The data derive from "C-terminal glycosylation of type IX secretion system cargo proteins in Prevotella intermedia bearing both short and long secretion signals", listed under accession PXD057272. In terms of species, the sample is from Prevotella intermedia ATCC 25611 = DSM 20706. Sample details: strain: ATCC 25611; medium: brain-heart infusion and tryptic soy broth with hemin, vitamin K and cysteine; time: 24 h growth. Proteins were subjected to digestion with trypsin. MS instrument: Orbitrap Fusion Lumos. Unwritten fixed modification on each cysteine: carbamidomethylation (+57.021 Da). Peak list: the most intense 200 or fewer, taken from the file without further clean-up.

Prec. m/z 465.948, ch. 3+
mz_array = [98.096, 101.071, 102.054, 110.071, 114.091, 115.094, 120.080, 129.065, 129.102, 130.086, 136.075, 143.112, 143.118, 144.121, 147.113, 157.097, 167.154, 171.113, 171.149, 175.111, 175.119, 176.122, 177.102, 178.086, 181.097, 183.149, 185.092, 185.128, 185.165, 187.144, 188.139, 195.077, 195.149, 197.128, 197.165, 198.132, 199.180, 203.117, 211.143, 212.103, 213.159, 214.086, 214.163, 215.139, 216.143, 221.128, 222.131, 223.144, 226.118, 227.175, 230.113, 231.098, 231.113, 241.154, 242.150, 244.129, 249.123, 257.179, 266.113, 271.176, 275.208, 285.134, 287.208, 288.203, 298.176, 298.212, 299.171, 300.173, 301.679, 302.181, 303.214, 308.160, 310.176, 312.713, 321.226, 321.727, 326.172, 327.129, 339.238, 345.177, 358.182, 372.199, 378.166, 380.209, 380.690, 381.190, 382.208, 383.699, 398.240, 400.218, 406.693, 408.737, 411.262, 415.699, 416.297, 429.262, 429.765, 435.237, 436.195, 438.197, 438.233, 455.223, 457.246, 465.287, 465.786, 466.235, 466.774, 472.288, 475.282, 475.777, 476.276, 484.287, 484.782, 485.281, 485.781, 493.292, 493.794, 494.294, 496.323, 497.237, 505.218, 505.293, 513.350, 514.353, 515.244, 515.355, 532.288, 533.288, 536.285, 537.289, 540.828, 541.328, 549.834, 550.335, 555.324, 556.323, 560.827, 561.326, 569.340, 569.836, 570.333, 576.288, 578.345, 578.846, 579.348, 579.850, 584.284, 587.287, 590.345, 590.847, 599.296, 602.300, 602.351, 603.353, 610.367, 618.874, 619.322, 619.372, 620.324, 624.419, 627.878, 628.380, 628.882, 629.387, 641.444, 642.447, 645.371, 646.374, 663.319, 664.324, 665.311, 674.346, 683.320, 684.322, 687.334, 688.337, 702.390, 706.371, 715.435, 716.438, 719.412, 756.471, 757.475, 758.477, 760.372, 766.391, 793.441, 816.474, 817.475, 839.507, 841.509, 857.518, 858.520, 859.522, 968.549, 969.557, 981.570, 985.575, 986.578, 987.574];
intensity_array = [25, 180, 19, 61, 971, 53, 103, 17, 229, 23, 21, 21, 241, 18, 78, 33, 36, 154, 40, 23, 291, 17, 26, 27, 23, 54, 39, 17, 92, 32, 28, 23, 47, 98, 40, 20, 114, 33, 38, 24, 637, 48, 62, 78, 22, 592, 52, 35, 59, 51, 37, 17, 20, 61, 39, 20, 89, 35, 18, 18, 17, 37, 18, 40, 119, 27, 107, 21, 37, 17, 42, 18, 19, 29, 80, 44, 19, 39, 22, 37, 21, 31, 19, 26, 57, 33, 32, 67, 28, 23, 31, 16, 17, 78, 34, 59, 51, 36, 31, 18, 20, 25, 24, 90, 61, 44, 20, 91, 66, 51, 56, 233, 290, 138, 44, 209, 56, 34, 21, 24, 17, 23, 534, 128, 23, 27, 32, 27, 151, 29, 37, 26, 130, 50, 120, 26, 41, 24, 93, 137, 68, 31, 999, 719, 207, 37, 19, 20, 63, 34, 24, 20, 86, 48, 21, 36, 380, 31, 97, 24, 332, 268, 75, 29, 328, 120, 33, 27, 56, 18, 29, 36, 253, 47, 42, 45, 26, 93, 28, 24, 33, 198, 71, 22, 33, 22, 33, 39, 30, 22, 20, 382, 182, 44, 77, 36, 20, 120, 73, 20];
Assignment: (+42.01)-VVGLQTDKPLKR
Probability: 85%
Alternatives: none
Modifications: acetylation on the N-terminus
Chemical formula: C62H110N18O18
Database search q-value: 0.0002
Stretches of unproven order: none
Peak labels: imm. Q at 101.071; a1+ at 114.091; a1+ M+1 at 115.094; int(VG-CO) at 129.102; int(GL-CO) at 143.118; int(GL-CO) M+1 at 144.121; int(VG) at 157.097; int(GL) at 171.113; y1+ at 175.119; y1+ M+1 at 176.122; int(PL-CO) at 183.149; int(PL) at 211.143; int(QT-H2O) at 212.103; a2+ at 213.159; a2+ M+1 at 214.163; b2-H2O+ at 223.144; int(QT) at 230.113; b2+ at 241.154; int(LQ) at 242.150; int(DK) at 244.129; y4++ at 257.179; b3+ at 298.176; int(GLQ) at 299.171; int(GLQ) M+1 at 300.173; y2+ at 303.214; y5-NH3++ at 312.713; y5++ at 321.226; y5++ M+1 at 321.727; int(KPL) at 339.238; int(TDK) at 345.177; int(VGLQ) at 398.240; int(GLQT) at 400.218; b4+ at 411.262; y3+ at 416.297; y7++ at 429.262; y7++ M+1 at 429.765; y8-H2O++ at 484.287; y8-NH3++ at 484.782; y8-NH3++ M+1 at 485.281; y8-NH3++ M+2 at 485.781; y8++ at 493.292; y8++ M+1 at 493.794; y8++ M+2 at 494.294; y4-NH3+ at 496.323; y4+ at 513.350; y4+ M+1 at 514.353; y4+ M+2 at 515.355; y9-H2O++ at 540.828; y9-H2O++ M+1 at 541.328; y9++ at 549.834; y9++ M+1 at 550.335; y10-H2O++ at 569.340; y10-NH3++ at 569.836; y10-NH3++ M+1 at 570.333; y10++ at 578.345; y10++ M+1 at 578.846; y10++ M+2 at 579.348; y10++ M+3 at 579.850; b11-H2O++ at 602.351; y11-H2O++ at 618.874; y11-H2O++ M+1 at 619.372; y5-NH3+ at 624.419; y11++ at 627.878; y11++ M+1 at 628.380; y11++ M+2 at 628.882; y11++ M+3 at 629.387; y5+ at 641.444; y5+ M+1 at 642.447; y6+ at 756.471; y6+ M+1 at 757.475; y6+ M+2 at 758.477; y7-H2O+ at 839.507; y7+ at 857.518; y7+ M+1 at 858.520; y7+ M+2 at 859.522; y8-NH3+ at 968.549; y8-NH3+ M+1 at 969.557; y8+ at 985.575; y8+ M+1 at 986.578; y8+ M+2 at 987.574